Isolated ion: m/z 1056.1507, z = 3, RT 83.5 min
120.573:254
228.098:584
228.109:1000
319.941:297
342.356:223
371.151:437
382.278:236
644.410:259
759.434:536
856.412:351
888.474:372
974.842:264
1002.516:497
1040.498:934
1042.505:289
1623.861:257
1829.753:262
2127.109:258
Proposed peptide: [TMT6plex]-TISIDENMEPSPTGDFYPSPNSPAAGSR
Estimated confidence: 0.60
Assignments:
mz,ion
1040.50,y11
759.43,b5
1002.52,b7
371.15,internal PTGD
888.47,b6
856.41,y9
644.41,b4

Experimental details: The sample was prepared from Mus musculus. Digest: trypsin. Acquisition details: instrument Orbitrap Exploris 240, fragmentation HCD.